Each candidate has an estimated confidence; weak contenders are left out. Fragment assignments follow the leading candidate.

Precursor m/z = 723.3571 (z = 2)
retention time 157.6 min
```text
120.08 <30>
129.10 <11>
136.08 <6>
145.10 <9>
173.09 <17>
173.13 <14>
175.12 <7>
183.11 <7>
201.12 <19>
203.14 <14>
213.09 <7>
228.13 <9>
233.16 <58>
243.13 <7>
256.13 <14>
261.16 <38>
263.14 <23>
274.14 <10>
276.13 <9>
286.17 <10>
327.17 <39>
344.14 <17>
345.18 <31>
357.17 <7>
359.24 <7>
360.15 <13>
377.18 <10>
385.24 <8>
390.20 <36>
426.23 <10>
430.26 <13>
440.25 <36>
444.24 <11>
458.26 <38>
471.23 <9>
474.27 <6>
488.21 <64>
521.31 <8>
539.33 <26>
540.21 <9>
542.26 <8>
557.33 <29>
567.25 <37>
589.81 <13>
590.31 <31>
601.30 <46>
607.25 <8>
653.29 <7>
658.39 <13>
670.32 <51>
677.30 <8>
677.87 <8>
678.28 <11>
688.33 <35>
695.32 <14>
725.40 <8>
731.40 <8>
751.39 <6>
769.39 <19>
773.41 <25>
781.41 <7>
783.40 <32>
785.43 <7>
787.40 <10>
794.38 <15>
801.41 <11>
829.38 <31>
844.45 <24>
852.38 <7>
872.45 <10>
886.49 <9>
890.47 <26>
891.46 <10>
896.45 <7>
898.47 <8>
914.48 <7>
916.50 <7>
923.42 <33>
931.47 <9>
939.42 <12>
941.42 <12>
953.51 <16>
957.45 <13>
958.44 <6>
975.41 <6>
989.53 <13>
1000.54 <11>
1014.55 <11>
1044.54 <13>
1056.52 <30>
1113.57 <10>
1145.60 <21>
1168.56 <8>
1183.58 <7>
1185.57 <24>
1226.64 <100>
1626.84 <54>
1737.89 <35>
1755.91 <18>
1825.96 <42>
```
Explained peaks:
y2 +PF 263.14
y4 +HA 471.23
y8 829.38
y9 +Q 957.45
y10 +V 1056.52
y11 +E 1185.57
b2 +FI 261.16
b3 +E 390.20
b11 1183.58
y6-18 653.29
y9-18 939.42
b9-17 958.44
a2 233.16
imm(F) 120.08
Sequences that fit: {"FIEVQGTAEHAPF": 0.99}
Modified residues: none
Elemental formula: C67H96N16O20
Monoisotopic mass: 1444.6987 Da
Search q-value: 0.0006
Cleavage: one end was not made by the enzyme
Order taken from the database: F1-I2, G6-E9, H10-A11, P12-F13

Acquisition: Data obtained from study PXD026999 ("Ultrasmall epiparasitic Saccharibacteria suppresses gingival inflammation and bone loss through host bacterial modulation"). Sample species: Schaalia odontolytica. The study asks how association with the ultrasmall epibiont Saccharibacteria (TM7) changes its host bacterium Schaalia odontolytica XH001 and its ability to induce periodontal inflammation. Cell wall proteomes of XH001 cultures with and without the TM7 epibiont (5 biological replicates each) were compared by nanoLC-MS/MS. Sample details: material: cell wall; medium: brain heart infusion (BHI) broth; time: 24 h growth; extract: mutanolysin-released cell wall proteins. Proteins were subjected to digestion with trypsin. Recorded on Orbitrap Fusion.